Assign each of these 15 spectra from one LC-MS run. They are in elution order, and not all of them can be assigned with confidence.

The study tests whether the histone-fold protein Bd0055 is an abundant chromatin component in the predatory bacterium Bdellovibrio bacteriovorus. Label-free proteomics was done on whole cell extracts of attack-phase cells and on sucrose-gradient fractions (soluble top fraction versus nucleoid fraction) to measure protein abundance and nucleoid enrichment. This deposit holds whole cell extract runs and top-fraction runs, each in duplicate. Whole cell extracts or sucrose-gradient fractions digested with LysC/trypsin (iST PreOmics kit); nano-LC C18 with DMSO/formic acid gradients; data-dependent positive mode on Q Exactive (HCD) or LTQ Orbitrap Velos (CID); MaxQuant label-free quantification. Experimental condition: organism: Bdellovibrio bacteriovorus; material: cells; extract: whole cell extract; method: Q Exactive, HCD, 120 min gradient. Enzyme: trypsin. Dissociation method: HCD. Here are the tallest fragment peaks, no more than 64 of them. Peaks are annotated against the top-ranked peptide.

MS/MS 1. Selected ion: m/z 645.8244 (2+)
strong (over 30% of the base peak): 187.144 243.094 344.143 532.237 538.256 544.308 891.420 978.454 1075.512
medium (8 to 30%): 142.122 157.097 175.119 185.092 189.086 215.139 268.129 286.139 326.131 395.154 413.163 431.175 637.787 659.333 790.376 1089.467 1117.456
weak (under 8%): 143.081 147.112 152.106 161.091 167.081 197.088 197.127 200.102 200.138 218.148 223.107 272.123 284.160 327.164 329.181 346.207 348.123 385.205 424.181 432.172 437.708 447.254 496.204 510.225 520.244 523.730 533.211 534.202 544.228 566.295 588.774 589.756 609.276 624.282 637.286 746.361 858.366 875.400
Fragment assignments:
| m/z | ion |
|---|---|
| 147.11 | y1 |
| 157.10 | internal PS-CO |
| 161.09 | internal ST-CO |
| 167.08 | internal PS-H2O |
| 185.09 | internal PS |
| 187.14 | a2 |
| 189.09 | internal ST |
| 197.13 | b2-H2O |
| 200.10 | internal QA |
| 200.14 | y2-H2O |
| 215.14 | b2 |
| 218.15 | y2 |
| 268.13 | internal TPS-H2O |
| 286.14 | internal TPS |
| 327.16 | internal PTQ |
| 329.18 | y3-NH3 |
| 346.21 | y3 |
| 348.12 | internal TMD |
| 437.71 | y8-NH3 2+ |
| 447.25 | y4 |
| 538.26 | y10 2+ |
| 544.31 | y5 |
| 588.77 | y11 2+ |
| 659.33 | y6 |
| 790.38 | y7 |
| 891.42 | y8 |
| 978.45 | y9 |
| 1075.51 | y10 |
Candidate sequences:
* ITPSTMDPTQAK selected as M+1, probability 99%
Monoisotopic mass: 1288.6333 Da; Taxon: Bdellovibrio bacteriovorus

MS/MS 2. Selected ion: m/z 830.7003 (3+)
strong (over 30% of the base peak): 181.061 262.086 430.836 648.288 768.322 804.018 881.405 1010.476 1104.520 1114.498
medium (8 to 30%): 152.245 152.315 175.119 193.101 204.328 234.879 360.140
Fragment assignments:
| m/z | ion |
|---|---|
| 175.12 | y1 |
| 262.09 | b2 |
| 648.29 | y5 |
| 881.41 | y15 2+ |
| 1104.52 | y10 |
| 1114.50 | y19 2+ |
Candidate sequences:
* NM[+15.9949]YTTTC[+57.0215]VNHFGTANITDQER selected as M+1, probability 90%
Monoisotopic mass: 2488.0747 Da; Taxon: Bdellovibrio bacteriovorus

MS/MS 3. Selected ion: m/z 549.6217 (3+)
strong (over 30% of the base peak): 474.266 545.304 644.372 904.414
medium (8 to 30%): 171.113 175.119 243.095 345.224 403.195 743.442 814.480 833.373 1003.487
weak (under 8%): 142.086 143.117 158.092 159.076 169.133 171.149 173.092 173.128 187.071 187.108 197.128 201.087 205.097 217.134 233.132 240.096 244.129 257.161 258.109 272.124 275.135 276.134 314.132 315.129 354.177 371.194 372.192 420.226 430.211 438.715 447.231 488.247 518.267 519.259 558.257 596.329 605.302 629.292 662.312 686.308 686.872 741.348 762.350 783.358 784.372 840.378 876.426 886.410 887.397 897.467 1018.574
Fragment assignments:
| m/z | ion |
|---|---|
| 143.12 | internal AV-CO |
| 158.09 | y1-NH3 |
| 159.08 | internal GE-CO |
| 171.11 | internal AV |
| 173.09 | internal AE-CO |
| 175.12 | y1 |
| 187.07 | internal GE |
| 201.09 | internal AE |
| 205.10 | internal GF |
| 240.10 | b3-H2O |
| 244.13 | internal GK[+58.0055] |
| 257.16 | y2-NH3 |
| 258.11 | b3 |
| 272.12 | internal AEA |
| 276.13 | internal GFA |
| 315.13 | internal GEQ |
| 345.22 | y3 |
| 371.19 | internal VAEA |
| 474.27 | y4 |
| 545.30 | y5 |
| 629.29 | b6 |
| 644.37 | y6 |
| 686.31 | b7 |
| 686.87 | y13-NH3 2+ |
| 743.44 | y7 |
| 814.48 | y8 |
| 833.37 | b8 |
| 876.43 | a9 |
| 886.41 | b9-H2O |
| 887.40 | b9-NH3 |
| 904.41 | b9 |
| 1003.49 | b10 |
| 1018.57 | y10 |
Candidate sequences:
* AGEQGK[+58.0055]GFAVVAEAVR, probability 70%
* another sequence or form, probability 30%

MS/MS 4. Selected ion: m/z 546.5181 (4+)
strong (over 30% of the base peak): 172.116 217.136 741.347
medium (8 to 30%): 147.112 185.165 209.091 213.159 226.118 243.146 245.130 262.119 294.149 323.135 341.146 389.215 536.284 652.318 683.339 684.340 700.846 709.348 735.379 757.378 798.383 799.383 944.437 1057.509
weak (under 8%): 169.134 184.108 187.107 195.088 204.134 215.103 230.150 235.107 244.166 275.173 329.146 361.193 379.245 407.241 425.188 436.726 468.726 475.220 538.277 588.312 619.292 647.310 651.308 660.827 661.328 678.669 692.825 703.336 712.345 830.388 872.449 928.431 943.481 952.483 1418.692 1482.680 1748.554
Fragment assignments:
| m/z | ion |
|---|---|
| 147.11 | y1 |
| 217.14 | a2 |
| 230.15 | y2-CH4SO |
| 245.13 | b2 |
| 294.15 | y2 |
| 329.15 | internal VDN |
| 361.19 | y3-CH4SO |
| 425.19 | y3 |
| 436.73 | y7-CH4SO 2+ |
| 468.73 | y7 2+ |
| 475.22 | internal PFTE |
| 538.28 | y4 |
| 619.29 | y10 2+ |
| 652.32 | y5 |
| 660.83 | y11-CH4SO 2+ |
| 661.33 | y11-CH4SO 2+ 13C |
| 683.34 | b12-H2O 2+ |
| 684.34 | y17 3+ |
| 692.83 | y11 2+ |
| 709.35 | y12-CH4SO 2+ |
| 741.35 | y12 2+ |
| 799.38 | y6 |
| 872.45 | y7-CH4SO |
| 943.48 | y8-CH4SO |
Candidate sequences:
* MLVDNKPFTEAHFNLMM[+15.9949]K selected as M+1, probability 95%
Monoisotopic mass: 2181.0421 Da; Taxon: Bdellovibrio bacteriovorus

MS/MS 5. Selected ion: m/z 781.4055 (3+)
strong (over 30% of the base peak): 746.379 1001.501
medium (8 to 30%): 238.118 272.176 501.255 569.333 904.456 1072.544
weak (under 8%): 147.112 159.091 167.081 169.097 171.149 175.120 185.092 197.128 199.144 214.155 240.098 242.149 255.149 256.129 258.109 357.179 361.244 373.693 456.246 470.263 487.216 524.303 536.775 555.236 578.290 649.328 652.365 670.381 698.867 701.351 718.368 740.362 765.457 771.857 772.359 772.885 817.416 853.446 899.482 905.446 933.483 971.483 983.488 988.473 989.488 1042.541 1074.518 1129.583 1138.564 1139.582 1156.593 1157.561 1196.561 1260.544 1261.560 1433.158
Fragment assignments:
| m/z | ion |
|---|---|
| 167.08 | internal PS-H2O |
| 169.10 | internal AP |
| 171.15 | a2 |
| 175.12 | y1 |
| 185.09 | internal PS |
| 199.14 | b2 |
| 214.16 | internal QI-CO |
| 238.12 | internal APS-H2O |
| 240.10 | internal EQ-H2O |
| 242.15 | internal QI |
| 256.13 | internal APS |
| 258.11 | internal EQ |
| 357.18 | internal VEQ |
| 373.69 | y8 2+ |
| 456.25 | b4 |
| 470.26 | internal VEQI |
| 501.26 | y11 2+ |
| 536.78 | y12 2+ |
| 569.33 | b5 |
| 578.29 | y6 |
| 649.33 | y7 |
| 652.37 | b6-H2O |
| 670.38 | b6 |
| 746.38 | y8 |
| 765.46 | b7-H2O |
| 817.42 | y9 |
| 904.46 | y10 |
| 983.49 | y11-H2O |
| 1001.50 | y11 |
| 1042.54 | b10 |
| 1072.54 | y12 |
| 1138.56 | b11-H2O |
| 1156.59 | b11 |
Candidate sequences:
* VVEQITLDGSNIAPSAPAAASSSR selected as M+1, probability 99%
Monoisotopic mass: 2340.1921 Da; Taxon: Bdellovibrio bacteriovorus

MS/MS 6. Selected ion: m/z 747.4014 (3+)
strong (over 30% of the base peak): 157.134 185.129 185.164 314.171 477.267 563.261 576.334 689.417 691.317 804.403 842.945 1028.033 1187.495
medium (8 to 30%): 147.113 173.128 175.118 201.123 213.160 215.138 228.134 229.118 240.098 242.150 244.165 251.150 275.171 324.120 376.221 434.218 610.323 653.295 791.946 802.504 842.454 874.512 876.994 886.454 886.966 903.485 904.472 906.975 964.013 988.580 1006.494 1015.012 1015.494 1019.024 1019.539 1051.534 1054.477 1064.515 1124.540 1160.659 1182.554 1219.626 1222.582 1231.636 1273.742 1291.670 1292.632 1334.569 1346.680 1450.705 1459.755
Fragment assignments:
| m/z | ion |
|---|---|
| 147.11 | y1 |
| 157.13 | a2 |
| 185.13 | b2 |
| 201.12 | y2-NH3 |
| 275.17 | y3 |
| 314.17 | b3 |
| 376.22 | y4 |
| 477.27 | y5 |
| 576.33 | y6 |
| 689.42 | y7 |
| 802.50 | y8 |
| 842.45 | y17 2+ |
| 906.98 | y18 2+ |
| 988.58 | y10 |
| 1019.02 | y20-H2O 2+ |
| 1019.54 | y20-NH3 2+ |
| 1028.03 | y20 2+ |
| 1160.66 | y12 |
| 1273.74 | y13 |
Candidate sequences:
* AIELESGEHLTADAIIVTTGAK selected as M+1, probability 99%
Monoisotopic mass: 2238.1743 Da; Taxon: Bdellovibrio bacteriovorus

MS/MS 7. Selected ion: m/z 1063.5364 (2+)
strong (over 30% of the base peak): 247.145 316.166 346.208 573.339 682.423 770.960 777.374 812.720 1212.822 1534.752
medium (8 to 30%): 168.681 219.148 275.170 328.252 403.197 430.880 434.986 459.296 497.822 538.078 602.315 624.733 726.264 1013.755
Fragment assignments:
| m/z | ion |
|---|---|
| 219.15 | a2 |
| 247.15 | b2 |
| 275.17 | y3 |
| 316.17 | b3-H2O |
| 346.21 | y4 |
| 459.30 | y5 |
| 573.34 | y6 |
| 1534.75 | y15 |
Candidate sequences:
* VFSVSAGANQEDAYINIAAGK selected as M+1, probability 90%
Monoisotopic mass: 2124.0487 Da; Taxon: Bdellovibrio bacteriovorus

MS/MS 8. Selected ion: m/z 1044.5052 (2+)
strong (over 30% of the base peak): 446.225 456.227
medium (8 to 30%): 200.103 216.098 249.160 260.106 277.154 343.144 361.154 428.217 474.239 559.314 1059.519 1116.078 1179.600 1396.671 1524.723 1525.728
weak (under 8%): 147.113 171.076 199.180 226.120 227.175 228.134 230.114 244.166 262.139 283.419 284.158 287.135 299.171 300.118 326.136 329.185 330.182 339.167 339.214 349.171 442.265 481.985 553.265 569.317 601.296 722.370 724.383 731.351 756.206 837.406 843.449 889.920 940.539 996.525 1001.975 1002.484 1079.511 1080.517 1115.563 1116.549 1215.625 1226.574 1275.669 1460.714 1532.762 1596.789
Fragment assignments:
| m/z | ion |
|---|---|
| 147.11 | y1 |
| 200.10 | internal QA |
| 216.10 | internal SQ |
| 249.16 | a2 |
| 262.14 | y2 |
| 277.15 | b2 |
| 287.14 | internal SQA |
| 299.17 | internal GAGL |
| 300.12 | internal PSD |
| 349.17 | y3 |
| 428.22 | y4-H2O |
| 446.23 | y4 |
| 474.24 | b4-H2O |
| 559.31 | y5 |
| 722.37 | y6 |
| 837.41 | y7 |
| 1079.51 | y9 |
| 1080.52 | y9 13C |
| 1226.57 | y10 |
| 1396.67 | y12 |
| 1524.72 | y14 |
| 1525.73 | y14 13C |
Candidate sequences:
* YLSQAGAGLM[+15.9949]ELDYLPSDK selected as M+1, probability 99%
Monoisotopic mass: 2085.9929 Da; Taxon: Escherichia coli

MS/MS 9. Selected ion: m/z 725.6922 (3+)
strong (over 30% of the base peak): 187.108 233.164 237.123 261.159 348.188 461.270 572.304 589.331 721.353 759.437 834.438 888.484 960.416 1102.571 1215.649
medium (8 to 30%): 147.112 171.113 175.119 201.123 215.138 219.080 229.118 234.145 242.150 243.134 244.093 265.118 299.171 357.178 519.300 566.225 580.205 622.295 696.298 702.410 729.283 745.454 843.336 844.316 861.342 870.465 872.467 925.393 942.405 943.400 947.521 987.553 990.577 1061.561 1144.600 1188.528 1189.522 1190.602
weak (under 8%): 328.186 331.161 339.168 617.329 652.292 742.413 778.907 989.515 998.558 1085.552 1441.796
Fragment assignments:
| m/z | ion |
|---|---|
| 147.11 | y1 |
| 171.11 | internal GI |
| 201.12 | internal LD-CO |
| 229.12 | internal LD |
| 234.15 | y2 |
| 237.12 | a2 |
| 242.15 | internal IQ |
| 265.12 | b2 |
| 299.17 | internal GIQ |
| 328.19 | internal VLD |
| 331.16 | y3-NH3 |
| 348.19 | y3 |
| 461.27 | y4 |
| 566.23 | b5-H2O |
| 572.30 | y5-NH3 |
| 589.33 | y5 |
| 702.41 | y6 |
| 729.28 | b6-H2O |
| 742.41 | y7-NH3 |
| 759.44 | y7 |
| 843.34 | b7-H2O |
| 844.32 | b7-NH3 |
| 861.34 | b7 |
| 870.47 | y8-H2O |
| 888.48 | y8 |
| 942.41 | b8-H2O |
| 943.40 | b8-NH3 |
| 960.42 | b8 |
| 987.55 | y9 |
| 1085.55 | y10-NH3 |
| 1102.57 | y10 |
| 1188.53 | b10 |
| 1215.65 | y11 |
Candidate sequences:
* TYN[+0.9840]GFYNVLDVEGIQLNSK, probability 95%
Monoisotopic mass: 2174.0532 Da; Taxon: Bdellovibrio bacteriovorus

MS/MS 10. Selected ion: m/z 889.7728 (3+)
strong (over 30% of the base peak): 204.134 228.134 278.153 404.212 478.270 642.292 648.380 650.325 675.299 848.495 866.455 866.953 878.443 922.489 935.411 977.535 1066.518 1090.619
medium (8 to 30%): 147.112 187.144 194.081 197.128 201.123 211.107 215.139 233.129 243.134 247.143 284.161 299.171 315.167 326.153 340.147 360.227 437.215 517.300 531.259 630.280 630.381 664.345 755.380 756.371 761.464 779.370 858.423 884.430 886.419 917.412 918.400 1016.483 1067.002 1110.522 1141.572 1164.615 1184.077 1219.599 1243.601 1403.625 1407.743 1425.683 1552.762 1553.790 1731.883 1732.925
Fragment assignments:
| m/z | ion |
|---|---|
| 147.11 | y1 |
| 204.13 | y2 |
| 211.11 | b2-NH3 |
| 228.13 | b2 |
| 299.17 | b3 |
| 315.17 | y3-H2O |
| 404.21 | y4 |
| 517.30 | y5 |
| 630.38 | y6 |
| 886.42 | y15-NH3 2+ |
| 922.49 | y8 |
| 1164.62 | y10 |
| 1184.08 | y20 2+ |
| 1219.60 | y21 2+ |
| 1552.76 | y13 |
Candidate sequences:
* VQASFWGTHVEMQELYELIAEGK selected as M+2, probability 99%
Monoisotopic mass: 2664.2894 Da; Taxon: Bdellovibrio bacteriovorus
Looks chimeric with: ITGSDSNPYPPMSTQLESLGISIMK (3+, m/z 889.44): b2 215.14, y2 278.15, y4 478.27, b7 675.30, y8 848.50, b9 935.41, y9 977.54, y10 1090.62

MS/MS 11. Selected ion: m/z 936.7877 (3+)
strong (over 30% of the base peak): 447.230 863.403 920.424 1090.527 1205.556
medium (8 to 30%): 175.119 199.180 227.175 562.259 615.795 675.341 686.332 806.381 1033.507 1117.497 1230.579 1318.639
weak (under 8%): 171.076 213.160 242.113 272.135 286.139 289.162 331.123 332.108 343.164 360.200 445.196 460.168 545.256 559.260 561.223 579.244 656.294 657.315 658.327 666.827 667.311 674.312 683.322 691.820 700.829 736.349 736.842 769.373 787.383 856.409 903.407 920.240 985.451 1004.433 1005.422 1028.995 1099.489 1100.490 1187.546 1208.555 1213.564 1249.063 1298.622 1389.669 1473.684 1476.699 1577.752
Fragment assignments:
| m/z | ion |
|---|---|
| 175.12 | y1 |
| 199.18 | a2 |
| 227.18 | b2 |
| 272.14 | y2-NH3 |
| 286.14 | internal IDG |
| 289.16 | y2 |
| 331.12 | internal SEN |
| 332.11 | internal SDE |
| 360.20 | y3 |
| 447.23 | y4 |
| 460.17 | internal SDEQ |
| 562.26 | y5 |
| 675.34 | y6 |
| 686.33 | b6 |
| 769.37 | b7-H2O |
| 787.38 | b7 |
| 806.38 | y7 |
| 856.41 | b8-H2O |
| 863.40 | y8 |
| 920.42 | y9 |
| 985.45 | b9-H2O |
| 1033.51 | y10 |
| 1090.53 | y11 |
| 1099.49 | b10-H2O |
| 1100.49 | b10-H2O 13C |
| 1117.50 | b10 |
| 1187.55 | y12-H2O |
| 1205.56 | y12 |
| 1213.56 | b11-NH3 |
| 1230.58 | b11 |
| 1318.64 | y13 |
| 1389.67 | y14 |
| 1476.70 | y15 |
| 1577.75 | y16 |
Candidate sequences:
* LISDEQTSENLTSAIDGLGGMLDSANR selected as M+1, probability 99%
Monoisotopic mass: 2806.3291 Da; Taxon: Bdellovibrio bacteriovorus

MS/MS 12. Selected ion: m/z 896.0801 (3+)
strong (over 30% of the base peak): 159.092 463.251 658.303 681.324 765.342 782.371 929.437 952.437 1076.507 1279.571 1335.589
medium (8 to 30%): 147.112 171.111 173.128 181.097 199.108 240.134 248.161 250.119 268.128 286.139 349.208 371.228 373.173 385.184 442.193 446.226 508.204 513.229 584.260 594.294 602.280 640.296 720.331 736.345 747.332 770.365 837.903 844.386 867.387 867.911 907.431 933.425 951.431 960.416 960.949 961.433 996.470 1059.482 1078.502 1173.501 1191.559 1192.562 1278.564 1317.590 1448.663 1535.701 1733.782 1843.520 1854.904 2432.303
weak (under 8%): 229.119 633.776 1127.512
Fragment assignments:
| m/z | ion |
|---|---|
| 147.11 | y1 |
| 159.09 | imm(W) |
| 171.11 | internal LG |
| 181.10 | internal PT-H2O |
| 199.11 | internal PT |
| 229.12 | internal LD |
| 240.13 | b3-H2O |
| 248.16 | y2 |
| 268.13 | internal PTS-H2O |
| 286.14 | internal PTS |
| 349.21 | y3 |
| 373.17 | b4 |
| 442.19 | b5-H2O |
| 446.23 | y4-NH3 |
| 463.25 | y4 |
| 513.23 | b6-H2O |
| 584.26 | b7-H2O |
| 594.29 | y5 |
| 602.28 | b7 |
| 681.32 | y6 |
| 747.33 | b8-H2O |
| 765.34 | b8 |
| 782.37 | y7 |
| 929.44 | y8 |
| 933.43 | b9-H2O |
| 951.43 | b9 |
| 952.44 | b9 13C |
| 1059.48 | y9-NH3 |
| 1076.51 | y9 |
| 1278.56 | y11 |
| 1279.57 | y11 13C |
| 1317.59 | y12-H2O |
| 1335.59 | y12 |
| 1448.66 | y13 |
| 1535.70 | y14 |
| 1733.78 | y16 |
Candidate sequences:
* GSLDSAAYWPTSLGSDFFTSMNTTK selected as M+2, probability 99%
Monoisotopic mass: 2683.2112 Da; Taxon: Bdellovibrio bacteriovorus

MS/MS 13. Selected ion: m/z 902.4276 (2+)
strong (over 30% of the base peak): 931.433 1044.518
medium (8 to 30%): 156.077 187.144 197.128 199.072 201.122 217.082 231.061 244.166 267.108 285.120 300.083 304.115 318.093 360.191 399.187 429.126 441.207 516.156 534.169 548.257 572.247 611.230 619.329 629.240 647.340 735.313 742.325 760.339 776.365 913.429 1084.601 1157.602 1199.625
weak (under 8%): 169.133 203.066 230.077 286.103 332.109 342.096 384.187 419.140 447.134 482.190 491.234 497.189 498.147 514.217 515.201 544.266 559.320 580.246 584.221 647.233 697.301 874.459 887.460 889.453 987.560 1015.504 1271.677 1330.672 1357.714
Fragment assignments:
| m/z | ion |
|---|---|
| 156.08 | y1 |
| 169.13 | internal PV-CO |
| 197.13 | internal PV |
| 199.07 | internal SE-H2O |
| 201.12 | internal SL |
| 203.07 | a2 |
| 217.08 | internal SE |
| 231.06 | b2 |
| 267.11 | y2-H2O |
| 285.12 | y2 |
| 286.10 | internal SES-H2O |
| 300.08 | b3-H2O |
| 304.12 | internal SES |
| 318.09 | b3 |
| 332.11 | internal DSE |
| 360.19 | internal PVY |
| 384.19 | y3 |
| 419.14 | a4 |
| 429.13 | b4-H2O |
| 441.21 | y4 |
| 447.13 | b4 |
| 491.23 | internal PVYM |
| 516.16 | b5-H2O |
| 534.17 | b5 |
| 548.26 | internal PVYMG |
| 572.25 | y5 |
| 629.24 | b6-H2O |
| 735.31 | y6 |
| 742.33 | b7-H2O |
| 760.34 | b7 |
| 913.43 | y8-H2O |
| 931.43 | y8 |
| 1044.52 | y9 |
| 1157.60 | y10 |
| 1357.71 | y12 |
Candidate sequences:
* DDSESLLLPVYMGVEH, probability 99%
Monoisotopic mass: 1802.8397 Da; Taxon: Bdellovibrio bacteriovorus

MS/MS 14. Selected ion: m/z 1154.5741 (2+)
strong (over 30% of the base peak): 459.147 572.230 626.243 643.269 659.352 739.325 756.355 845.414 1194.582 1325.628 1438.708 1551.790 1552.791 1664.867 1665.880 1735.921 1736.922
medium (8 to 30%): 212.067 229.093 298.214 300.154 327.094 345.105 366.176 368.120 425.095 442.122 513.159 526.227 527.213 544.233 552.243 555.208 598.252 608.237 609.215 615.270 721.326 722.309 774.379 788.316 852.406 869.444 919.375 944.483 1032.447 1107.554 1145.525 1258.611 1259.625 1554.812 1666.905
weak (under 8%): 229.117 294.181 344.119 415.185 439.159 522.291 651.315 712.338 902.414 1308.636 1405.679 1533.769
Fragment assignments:
| m/z | ion |
|---|---|
| 212.07 | b2-NH3 |
| 229.09 | b2 |
| 229.12 | internal DI |
| 294.18 | y2 |
| 298.21 | internal IAI |
| 300.15 | internal DIA |
| 327.09 | b3-NH3 |
| 344.12 | b3 |
| 345.11 | internal NDD |
| 366.18 | internal HDI |
| 368.12 | internal DHD |
| 415.19 | internal DDIA |
| 439.16 | internal ADHD |
| 442.12 | b4-NH3 |
| 459.15 | b4 |
| 522.29 | y4 |
| 544.23 | a5 |
| 555.21 | b5-NH3 |
| 572.23 | b5 |
| 615.27 | a6 |
| 626.24 | b6-NH3 |
| 643.27 | b6 |
| 659.35 | y5 |
| 739.33 | b7-NH3 |
| 756.36 | b7 |
| 774.38 | y6 |
| 845.41 | y7 |
| 852.41 | b8-NH3 |
| 869.44 | b8 |
| 944.48 | y8 |
| 1107.55 | y9 |
| 1194.58 | y10 |
| 1325.63 | y11 |
| 1438.71 | y12 |
| 1533.77 | b14 |
| 1551.79 | y13 |
| 1552.79 | y13 13C |
| 1664.87 | y14 |
| 1665.88 | y14 13C |
| 1735.92 | y15 |
| 1736.92 | y15 13C |
Candidate sequences:
* NNDDIAIIIMSYVADHDIFK selected as M+1, probability 99%
Monoisotopic mass: 2306.1253 Da; Taxon: Bdellovibrio bacteriovorus

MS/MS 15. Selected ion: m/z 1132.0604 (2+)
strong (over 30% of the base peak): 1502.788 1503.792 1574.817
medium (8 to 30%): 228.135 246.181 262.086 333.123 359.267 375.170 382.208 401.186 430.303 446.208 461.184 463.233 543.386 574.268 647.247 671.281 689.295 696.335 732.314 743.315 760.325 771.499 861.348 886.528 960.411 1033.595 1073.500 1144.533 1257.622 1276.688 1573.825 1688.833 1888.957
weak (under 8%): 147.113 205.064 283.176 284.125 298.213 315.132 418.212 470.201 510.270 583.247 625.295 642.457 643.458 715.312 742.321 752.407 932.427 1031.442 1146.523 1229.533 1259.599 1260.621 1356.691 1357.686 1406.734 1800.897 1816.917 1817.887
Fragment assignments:
| m/z | ion |
|---|---|
| 147.11 | y1 |
| 205.06 | internal GM[+15.9949] |
| 228.14 | b3 |
| 246.18 | y2 |
| 262.09 | internal GGM[+15.9949] |
| 284.13 | internal DAP |
| 298.21 | internal LAL |
| 315.13 | internal AQD |
| 333.12 | internal GGM[+15.9949]A |
| 359.27 | y3 |
| 375.17 | b4 |
| 382.21 | b5-CH4SO |
| 418.21 | a5 |
| 430.30 | y4 |
| 446.21 | b5 |
| 470.20 | internal PEGW |
| 510.27 | b6-CH4SO |
| 543.39 | y5 |
| 574.27 | b6 |
| 625.30 | b7-CH4SO |
| 642.46 | y6 |
| 643.46 | y6 13C |
| 671.28 | b7-H2O |
| 689.30 | b7 |
| 696.34 | b8-CH4SO |
| 742.32 | b8-H2O |
| 743.32 | b8-NH3 |
| 760.33 | b8 |
| 771.50 | y7 |
| 886.53 | y8 |
| 1033.60 | y9 |
| 1229.53 | b12 |
| 1276.69 | y11 |
| 1502.79 | y13 |
| 1503.79 | y13 13C |
| 1573.83 | y14 |
| 1574.82 | y14 13C |
| 1816.92 | y16 |
Candidate sequences:
* IGGM[+15.9949]AQDAPEGWFDEVLALVK selected as M+1, probability 99%
Monoisotopic mass: 2261.1038 Da; Taxon: Bdellovibrio bacteriovorus